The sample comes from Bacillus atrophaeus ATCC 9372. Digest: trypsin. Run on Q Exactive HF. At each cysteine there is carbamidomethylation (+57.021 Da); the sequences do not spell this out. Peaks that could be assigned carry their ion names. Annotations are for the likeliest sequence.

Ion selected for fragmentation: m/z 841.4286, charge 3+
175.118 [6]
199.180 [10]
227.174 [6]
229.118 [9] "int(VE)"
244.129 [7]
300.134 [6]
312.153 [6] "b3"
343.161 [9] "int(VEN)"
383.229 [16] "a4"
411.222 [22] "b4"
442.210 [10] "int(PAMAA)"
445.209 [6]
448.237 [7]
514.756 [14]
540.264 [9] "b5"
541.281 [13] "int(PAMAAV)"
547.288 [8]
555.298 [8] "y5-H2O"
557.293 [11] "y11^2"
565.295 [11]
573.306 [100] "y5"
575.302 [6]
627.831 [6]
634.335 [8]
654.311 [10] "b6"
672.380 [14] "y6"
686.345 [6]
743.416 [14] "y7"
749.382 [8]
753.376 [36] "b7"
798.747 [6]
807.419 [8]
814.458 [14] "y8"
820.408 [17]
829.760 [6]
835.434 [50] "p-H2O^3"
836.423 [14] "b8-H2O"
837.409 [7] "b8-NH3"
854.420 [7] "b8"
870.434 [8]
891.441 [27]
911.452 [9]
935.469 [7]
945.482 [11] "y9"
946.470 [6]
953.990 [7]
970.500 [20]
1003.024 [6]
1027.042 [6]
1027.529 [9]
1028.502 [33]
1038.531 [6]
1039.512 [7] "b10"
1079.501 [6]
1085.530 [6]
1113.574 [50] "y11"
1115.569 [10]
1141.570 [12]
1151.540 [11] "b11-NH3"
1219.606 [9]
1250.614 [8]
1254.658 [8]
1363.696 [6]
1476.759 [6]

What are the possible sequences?
[Gln->pyro-Glu]-QSIVENVTQGEQIPAMAAVPPTMK [99%]

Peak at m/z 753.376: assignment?
At m/z 753.376: b7, corresponding to the first 7 residues (QSIVENV), charge 1+.